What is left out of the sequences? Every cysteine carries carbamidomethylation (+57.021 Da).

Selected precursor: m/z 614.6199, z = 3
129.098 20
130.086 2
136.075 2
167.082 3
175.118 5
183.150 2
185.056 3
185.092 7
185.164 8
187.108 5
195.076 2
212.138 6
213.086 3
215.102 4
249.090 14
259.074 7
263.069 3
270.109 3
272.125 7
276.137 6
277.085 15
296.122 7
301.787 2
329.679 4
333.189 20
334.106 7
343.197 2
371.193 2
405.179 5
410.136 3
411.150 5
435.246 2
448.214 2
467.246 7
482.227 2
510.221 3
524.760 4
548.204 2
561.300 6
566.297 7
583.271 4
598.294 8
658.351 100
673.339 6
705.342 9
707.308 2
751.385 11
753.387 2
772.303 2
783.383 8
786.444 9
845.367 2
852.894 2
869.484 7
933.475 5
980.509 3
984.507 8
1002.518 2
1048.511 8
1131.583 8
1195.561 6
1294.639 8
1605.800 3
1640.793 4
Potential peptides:
1) M[Oxidation]EGVDVFDM[Oxidation]KPLDASR (prob. 99%)
Modifications: oxidation on M1 and oxidation on M9
Theoretical neutral mass: 1840.8335 Da
Mass error: +2.4 ppm
Explained intensity: 77%
Backbone bonds with an ion: 13 of 15
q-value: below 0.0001
Protein match: Cytochrome c oxidase subunit 4, mitochondrial (SMACR_02046, A0A8S8ZVD3)
Residues: 82-97
Protein's organism: Sordaria macrospora
Precursor neutral mass: 1840.838 Da
Peak identities:
129.098 20 unknown
130.086 2 unknown
136.075 2 unknown
167.082 3 unknown
175.118 5 y1
183.150 2 unknown
185.056 3 unknown
185.092 7 unknown
185.164 8 unknown
187.108 5 internal-VD-CO
195.076 2 unknown
212.138 6 unknown
213.086 3 b2-CH4SO
215.102 4 internal-VD
249.090 14 a2
259.074 7 b2-H2O
263.069 3 internal-DM[Oxidation]
270.109 3 b3-CH4SO
272.125 7 internal-GVD
276.137 6 internal-M[Oxidation]K
277.085 15 b2
296.122 7 unknown
301.787 2 unknown
329.679 4 y6++
333.189 20 y3
334.106 7 b3
343.197 2 unknown
371.193 2 internal-GVDV
405.179 5 unknown
410.136 3 internal-FDM[Oxidation]
411.150 5 unknown
435.246 2 y8-CH4SO++
448.214 2 y4
467.246 7 y8++
482.227 2 unknown
510.221 3 unknown
524.760 4 y9++
548.204 2 b5
561.300 6 y5
566.297 7 y10-CH4SO++
583.271 4 b6-CH4SO
598.294 8 y10++
658.351 100 y6
673.339 6 y12-CH4SO++
705.342 9 y12++
707.308 2 unknown
751.385 11 y14-CH4SO++
753.387 2 unknown
772.303 2 unknown
783.383 8 y14++
786.444 9 y7
845.367 2 b8-CH4SO
852.894 2 unknown
869.484 7 y8-CH4SO
933.475 5 y8
980.509 3 unknown
984.507 8 y9-CH4SO
1002.518 2 unknown
1048.511 8 y9
1131.583 8 y10-CH4SO
1195.561 6 y10
1294.639 8 y11
1605.800 3 unknown
1640.793 4 unknown

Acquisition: Sample from Sordaria macrospora. Sample conditions: strain: R19027 (wild type); genotype: wild type; genome: PRJNA391581; material: mycelium; time: 7 days; medium: BMM liquid medium; method: trypsin digestion, pH 8. The proteins underwent trypsin digestion.